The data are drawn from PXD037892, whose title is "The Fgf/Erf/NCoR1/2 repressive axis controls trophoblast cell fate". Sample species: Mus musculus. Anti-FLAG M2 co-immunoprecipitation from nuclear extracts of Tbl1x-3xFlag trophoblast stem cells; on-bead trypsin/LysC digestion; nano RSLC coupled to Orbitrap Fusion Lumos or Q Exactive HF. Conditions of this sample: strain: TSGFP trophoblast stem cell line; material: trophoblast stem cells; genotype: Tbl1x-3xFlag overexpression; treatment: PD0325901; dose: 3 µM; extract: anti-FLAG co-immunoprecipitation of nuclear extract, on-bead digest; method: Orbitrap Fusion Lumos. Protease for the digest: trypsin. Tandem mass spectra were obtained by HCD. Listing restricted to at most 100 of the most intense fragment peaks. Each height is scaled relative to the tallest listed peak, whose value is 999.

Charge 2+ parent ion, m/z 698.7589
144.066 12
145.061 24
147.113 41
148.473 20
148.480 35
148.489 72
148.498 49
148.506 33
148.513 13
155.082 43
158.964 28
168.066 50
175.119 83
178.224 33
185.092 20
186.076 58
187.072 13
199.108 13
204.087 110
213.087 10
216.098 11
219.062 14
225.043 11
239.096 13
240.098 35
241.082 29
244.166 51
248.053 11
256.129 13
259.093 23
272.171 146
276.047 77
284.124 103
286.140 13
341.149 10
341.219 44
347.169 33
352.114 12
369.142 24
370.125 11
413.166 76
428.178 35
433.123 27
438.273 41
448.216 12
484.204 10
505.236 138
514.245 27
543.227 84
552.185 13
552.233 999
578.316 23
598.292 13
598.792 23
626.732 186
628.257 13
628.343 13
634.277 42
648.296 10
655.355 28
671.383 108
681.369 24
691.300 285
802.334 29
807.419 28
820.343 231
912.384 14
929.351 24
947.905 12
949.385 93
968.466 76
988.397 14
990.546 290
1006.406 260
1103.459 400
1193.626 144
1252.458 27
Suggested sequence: GSC(mmts)PGEEGEGTGDR - 99%
Precursor mass error: +0.1 ppm
Intensity explained: 63%
Bond coverage: 11 of 13
Organism: Mus musculus
Measured neutral mass: 1395.503 Da
Annotation: 145.061 = b2, 155.082 = int PG, 175.119 = y1, 187.072 = int GE, 216.098 = int GTG, 241.082 = int EE-H2O, 259.093 = int EE, 276.047 = b3-H2O, 284.124 = int PGE, 347.169 = y3, 413.166 = int PGEE, 433.123 = int C(mmts)PGE, 448.216 = y4, 505.236 = y5, 543.227 = y11-H2O++, 552.233 = y11++, 626.732 = y12++, 634.277 = y6, 691.300 = y7, 802.334 = y8-H2O, 820.343 = y8, 949.385 = y9, 988.397 = y10-H2O, 1006.406 = y10, 1103.459 = y11, 1252.458 = y12